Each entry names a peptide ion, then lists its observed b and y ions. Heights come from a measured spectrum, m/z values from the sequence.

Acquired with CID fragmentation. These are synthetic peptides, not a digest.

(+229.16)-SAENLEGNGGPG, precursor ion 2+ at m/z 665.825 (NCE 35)
230.114: 250 (y3)
287.135: 90 (y4)
317.202: 60 (b1)
388.239: 20 (b2)
401.178: 30 (y5)
458.199: 200 (y6)
517.282: 70 (b3)
587.242: 110 (y7)
631.325: 160 (b4)
700.326: 60 (y8)
744.409: 240 (b5)
814.369: 50 (y9)
873.452: 480 (b6)
930.473: 80 (b7)
943.412: 10 (y10)
1014.449: 120 (y11)
1044.516: 220 (b8)
1101.537: 250 (b9)
1158.559: 999 (b10)

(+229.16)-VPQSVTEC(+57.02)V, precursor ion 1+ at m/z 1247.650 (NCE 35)
508.207: 10 (y4)
554.350: 50 (b3)
607.276: 20 (y5)
641.382: 90 (b4)
694.308: 40 (y6)
740.450: 180 (b5)
841.498: 120 (b6)
919.419: 999 (y8)
970.541: 330 (b7)
1130.571: 210 (b8)

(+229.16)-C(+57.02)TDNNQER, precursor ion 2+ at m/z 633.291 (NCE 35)
304.162: 30 (y2)
390.201: 100 (b1)
432.220: 40 (y3)
491.249: 80 (b2)
546.263: 50 (y4)
606.275: 999 (b3)
660.306: 789 (y5)
720.318: 80 (b4)
775.333: 60 (y6)
834.361: 110 (b5)
876.381: 130 (y7)
962.420: 100 (b6)
1091.463: 220 (b7)

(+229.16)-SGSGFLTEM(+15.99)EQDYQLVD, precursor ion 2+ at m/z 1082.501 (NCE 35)
665.346: 400 (b5)
778.430: 999 (b6)
879.477: 600 (b7)
880.405: 400 (y7)
1008.520: 999 (b8)
1009.447: 400 (y8)
1155.555: 400 (b9)
1156.483: 400 (y9)
1284.598: 200 (b10)
1285.525: 400 (y10)
1386.573: 200 (y11)
1412.656: 400 (b11)
1527.683: 400 (b12)
1690.747: 600 (b13)
1818.805: 400 (b14)

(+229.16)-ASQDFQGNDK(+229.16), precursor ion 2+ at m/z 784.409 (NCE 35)
301.207: 80 (b1)
376.276: 519 (y1)
388.239: 60 (b2)
491.303: 60 (y2)
516.298: 70 (b3)
605.346: 50 (y3)
631.325: 999 (b4)
662.367: 230 (y4)
790.426: 10 (y5)
906.452: 170 (b6)
937.494: 779 (y6)
963.473: 50 (b7)
1052.521: 130 (y7)
1077.516: 70 (b8)
1180.580: 40 (y8)
1192.543: 669 (b9)
1267.612: 150 (y9)

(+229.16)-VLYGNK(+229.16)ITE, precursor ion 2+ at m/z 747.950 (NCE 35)
329.239: 629 (b1)
442.323: 599 (b2)
567.358: 989 (b6++)
605.386: 420 (b3)
623.900: 999 (b7++)
662.407: 110 (b4)
674.424: 929 (b8++)
719.450: 130 (y4)
776.450: 120 (b5)
833.493: 140 (y5)
890.514: 809 (y6)
1053.578: 809 (y7)
1133.708: 20 (b6)
1166.662: 969 (y8)
1246.792: 10 (b7)

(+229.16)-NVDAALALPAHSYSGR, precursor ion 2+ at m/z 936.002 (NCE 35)
344.213: 140 (b1)
443.282: 80 (b2)
482.236: 20 (y4)
529.773: 20 (y10++)
558.308: 829 (b3)
569.268: 110 (y5)
586.315: 10 (y11++)
629.346: 230 (b4)
651.872: 40 (b11++)
657.352: 20 (y13++)
695.388: 30 (b12++)
700.383: 430 (b5)
706.327: 80 (y6)
714.865: 50 (y14++)
764.399: 20 (y15++)
777.364: 70 (y7)
813.467: 500 (b6)
820.436: 60 (b14++)
848.946: 50 (b15++)
874.417: 999 (y8)
884.504: 779 (b7)
987.501: 380 (y9)
997.588: 549 (b8)
1058.538: 460 (y10)
1094.641: 20 (b9)
1165.678: 60 (b10)
1171.622: 290 (y11)
1242.659: 170 (y12)
1302.737: 50 (b11)
1313.696: 789 (y13)
1389.769: 10 (b12)
1428.723: 200 (y14)
1527.791: 90 (y15)
1552.832: 20 (b13)
1696.886: 80 (b15)

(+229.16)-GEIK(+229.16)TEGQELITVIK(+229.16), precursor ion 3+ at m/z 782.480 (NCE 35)
287.192: 12 (b1)
345.242: 36 (y4++)
376.276: 500 (y1)
401.784: 12 (y5++)
416.234: 71 (b2)
443.792: 48 (b4++)
458.326: 107 (y6++)
489.360: 452 (y2)
494.316: 59 (b5++)
522.847: 59 (y7++)
529.318: 48 (b3)
558.837: 345 (b6++)
586.876: 48 (y8++)
587.348: 83 (b7++)
588.428: 238 (y3)
615.387: 24 (y9++)
651.377: 464 (b8++)
679.908: 12 (y10++)
689.476: 678 (y4)
715.898: 749 (b9++)
730.432: 119 (y11++)
772.440: 452 (b10++)
802.560: 274 (y5)
828.982: 999 (b11++)
879.506: 404 (b12++)
886.576: 606 (b4)
909.061: 71 (y12++)
915.644: 226 (y6)
929.040: 202 (b13++)
965.603: 107 (y13++)
985.582: 166 (b14++)
987.624: 48 (b5)
1030.124: 12 (y14++)
1044.687: 59 (y7)
1116.667: 24 (b6)
1173.688: 24 (b7)
1229.767: 95 (y9)
1301.747: 12 (b8)
1430.789: 12 (b9)
1543.873: 12 (b10)

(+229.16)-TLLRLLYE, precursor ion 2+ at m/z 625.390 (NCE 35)
311.124: 240 (y2)
331.218: 130 (b1)
357.247: 390 (b4++)
413.789: 200 (b5++)
424.208: 10 (y3)
444.302: 190 (b2)
470.331: 519 (b6++)
551.863: 999 (b7++)
557.386: 190 (b3)
693.393: 100 (y5)
713.487: 50 (b4)
806.477: 200 (y6)
826.571: 40 (b5)
919.561: 330 (y7)
939.655: 180 (b6)
1102.719: 40 (b7)

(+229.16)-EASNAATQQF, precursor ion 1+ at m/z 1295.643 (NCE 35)
430.250: 60 (b2)
517.282: 80 (b3)
631.325: 360 (b4)
702.362: 529 (b5)
773.399: 729 (b6)
874.447: 450 (b7)
937.437: 20 (y9)
1002.505: 739 (b8)
1130.564: 999 (b9)

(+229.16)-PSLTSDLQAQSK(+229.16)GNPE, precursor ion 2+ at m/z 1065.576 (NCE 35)
414.255: 20 (b2)
527.339: 30 (b3)
628.387: 40 (b4)
715.419: 30 (b5)
773.435: 30 (y5)
830.446: 280 (b6)
857.991: 150 (b12++)
858.952: 30 (y14++)
860.468: 90 (y6)
886.501: 110 (b13++)
902.468: 10 (y15++)
943.530: 999 (b7)
988.526: 60 (y7)
992.049: 140 (b15++)
1071.588: 40 (b8)
1142.625: 50 (b9)
1187.622: 40 (y9)
1270.684: 70 (b10)
1300.706: 160 (y10)
1357.716: 20 (b11)
1415.733: 20 (y11)
1502.765: 30 (y12)
1603.812: 30 (y13)
1716.897: 10 (y14)

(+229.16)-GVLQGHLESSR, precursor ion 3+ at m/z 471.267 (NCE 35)
175.119: 62 (y1)
262.151: 25 (y2)
287.192: 75 (b1)
349.183: 275 (y3)
364.688: 437 (y6++)
386.260: 175 (b2)
393.199: 250 (y7++)
411.245: 986 (b6++)
457.228: 250 (y8++)
478.226: 524 (y4)
499.344: 250 (b3)
513.770: 37 (y9++)
532.309: 275 (b8++)
563.304: 12 (y10++)
575.825: 100 (b9++)
591.310: 999 (y5)
619.341: 112 (b10++)
627.403: 450 (b4)
684.424: 524 (b5)
728.369: 62 (y6)
785.390: 150 (y7)
821.483: 37 (b6)